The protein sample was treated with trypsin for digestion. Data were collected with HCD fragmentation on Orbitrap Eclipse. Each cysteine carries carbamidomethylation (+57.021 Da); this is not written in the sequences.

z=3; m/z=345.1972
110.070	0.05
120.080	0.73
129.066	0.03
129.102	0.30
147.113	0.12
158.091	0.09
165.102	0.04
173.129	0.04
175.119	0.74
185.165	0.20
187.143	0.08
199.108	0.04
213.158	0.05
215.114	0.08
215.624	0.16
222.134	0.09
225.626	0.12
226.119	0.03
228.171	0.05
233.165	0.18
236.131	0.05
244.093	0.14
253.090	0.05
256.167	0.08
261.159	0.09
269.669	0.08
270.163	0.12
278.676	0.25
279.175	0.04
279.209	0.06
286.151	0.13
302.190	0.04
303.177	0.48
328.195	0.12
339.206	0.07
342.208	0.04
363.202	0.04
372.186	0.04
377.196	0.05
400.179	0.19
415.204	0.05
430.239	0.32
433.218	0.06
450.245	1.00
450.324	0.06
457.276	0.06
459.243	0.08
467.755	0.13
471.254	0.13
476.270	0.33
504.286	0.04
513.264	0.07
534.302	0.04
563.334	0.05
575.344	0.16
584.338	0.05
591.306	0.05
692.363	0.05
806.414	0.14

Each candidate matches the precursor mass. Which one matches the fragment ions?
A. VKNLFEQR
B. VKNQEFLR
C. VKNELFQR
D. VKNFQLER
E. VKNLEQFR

C, namely VKNELFQR. Totals of matched b and y ions: 8 for A, 7 for B, 14 for C, 7 for D and 10 for E.

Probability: 0.99
Fragment ions:
* 175.119 = y1
* 303.177 = y2
* 450.245 = y3
* 225.626 = y3++
* 563.334 = y4
* 692.363 = y5
* 806.414 = y6
* 467.755 = y7++
* 228.171 = b2
* 342.208 = b3
* 471.254 = b4
* 236.131 = b4++
* 584.338 = b5
* 430.239 = b7++
* 158.091 = y1-NH3
* 286.151 = y2-NH3
* 433.218 = y3-NH3
* 459.243 = y7-NH3++
* 233.165 = int LF-CO
* 244.093 = int NE
* 261.159 = int LF
* 372.186 = int KNE
* 120.080 = F immonium